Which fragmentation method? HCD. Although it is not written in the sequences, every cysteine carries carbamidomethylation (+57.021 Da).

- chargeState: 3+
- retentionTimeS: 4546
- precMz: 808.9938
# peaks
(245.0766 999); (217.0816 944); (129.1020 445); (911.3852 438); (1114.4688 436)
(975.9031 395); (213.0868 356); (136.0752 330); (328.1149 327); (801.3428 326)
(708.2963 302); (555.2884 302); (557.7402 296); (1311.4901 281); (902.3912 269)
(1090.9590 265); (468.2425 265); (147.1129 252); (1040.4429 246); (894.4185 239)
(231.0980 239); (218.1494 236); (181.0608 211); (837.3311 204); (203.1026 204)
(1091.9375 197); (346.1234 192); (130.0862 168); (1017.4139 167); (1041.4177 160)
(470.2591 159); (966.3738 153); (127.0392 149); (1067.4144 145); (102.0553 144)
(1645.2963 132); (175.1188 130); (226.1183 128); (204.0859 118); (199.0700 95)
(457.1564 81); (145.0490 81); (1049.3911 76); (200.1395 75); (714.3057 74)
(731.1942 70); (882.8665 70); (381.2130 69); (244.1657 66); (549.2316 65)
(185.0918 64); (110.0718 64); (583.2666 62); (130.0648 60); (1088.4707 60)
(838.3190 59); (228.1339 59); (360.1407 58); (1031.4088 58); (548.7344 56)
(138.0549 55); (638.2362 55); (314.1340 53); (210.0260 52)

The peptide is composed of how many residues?
21 residues.

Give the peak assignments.
y1: 147.1129
y2: 218.1494
y3: 381.2130
y4: 468.2425
y5: 583.2666
y6: 714.3057
y7: 801.3428
y8: 902.3912
y9: 1017.4139
y10: 1114.4688
y10++: 557.7402
y15++: 882.8665
y16++: 911.3852
y17++: 975.9031
y18++: 1040.4429
y19++: 1090.9590
b2: 245.0766
b3: 346.1234
b9: 1067.4144
b11: 1311.4901
y1-H2O: 129.1020
y1-NH3: 130.0862
y2-H2O: 200.1395
y10-H2O++: 548.7344
y10-NH3++: 549.2316
y18-H2O++: 1031.4088
b3-H2O: 328.1149
b4-H2O: 457.1564
a2: 217.0816
internal-DP-CO: 185.0918
internal-ET-CO: 203.1026
internal-DP: 213.0868
internal-ET: 231.0980
internal-PDT: 314.1340
internal-ETE: 360.1407
immonium E: 102.0553
immonium Y: 136.0752

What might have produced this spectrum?
DETEEGYRSEDPDTSMDSYAK
Conf.: almost certain

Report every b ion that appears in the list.
b2, b3, b9 and b11.